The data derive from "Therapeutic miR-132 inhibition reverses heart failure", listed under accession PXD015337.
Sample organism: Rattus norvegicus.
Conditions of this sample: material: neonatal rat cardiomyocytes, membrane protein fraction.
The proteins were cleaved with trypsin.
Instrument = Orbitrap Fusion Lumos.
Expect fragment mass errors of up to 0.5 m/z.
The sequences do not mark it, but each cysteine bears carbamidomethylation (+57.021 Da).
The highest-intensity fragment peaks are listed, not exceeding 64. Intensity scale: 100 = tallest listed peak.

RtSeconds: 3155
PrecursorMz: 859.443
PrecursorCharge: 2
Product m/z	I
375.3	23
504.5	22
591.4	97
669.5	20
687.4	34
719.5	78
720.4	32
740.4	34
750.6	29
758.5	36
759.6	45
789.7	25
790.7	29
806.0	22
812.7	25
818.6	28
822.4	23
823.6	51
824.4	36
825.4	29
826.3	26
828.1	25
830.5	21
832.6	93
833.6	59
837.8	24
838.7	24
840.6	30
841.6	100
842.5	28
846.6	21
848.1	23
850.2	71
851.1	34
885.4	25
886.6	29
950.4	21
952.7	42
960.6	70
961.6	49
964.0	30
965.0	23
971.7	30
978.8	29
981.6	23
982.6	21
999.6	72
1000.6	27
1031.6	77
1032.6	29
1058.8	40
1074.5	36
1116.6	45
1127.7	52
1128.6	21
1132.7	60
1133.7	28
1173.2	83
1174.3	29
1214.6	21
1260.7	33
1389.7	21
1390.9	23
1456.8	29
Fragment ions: 375.3 [y3]; 504.5 [y4]; 591.4 [y5]; 719.5 [y6]; 832.6 [y7]; 960.6 [y8]; 1031.6 [y9]; 1132.7 [y10]; 1260.7 [y11]; 1389.7 [y12]; 759.6 [y13²⁺]; 687.4 [b6]; 758.5 [b7]; 886.6 [b8]; 999.6 [b9]; 1127.7 [b10]; 1214.6 [b11]; 1456.8 [b13]; 750.6 [y13-H2O²⁺]; 669.5 [b6-H2O]; 740.4 [b7-H2O]; 981.6 [b9-H2O]; 850.2 [precursor-H2O²⁺]; 720.4 [y6+i]; 833.6 [y7+i]; 961.6 [y8+i]; 1000.6 [b9+i]; 1032.6 [y9+i]; 1128.6 [b10+i]; 1133.7 [y10+i]; 1390.9 [y12+i]
Match: SLQEQTAQLQSELSR
P(correct): 0.99
Protein match: Nucleoprotein TPR (Tpr, F1MA98); Residues: 1512-1526; Species: Rattus norvegicus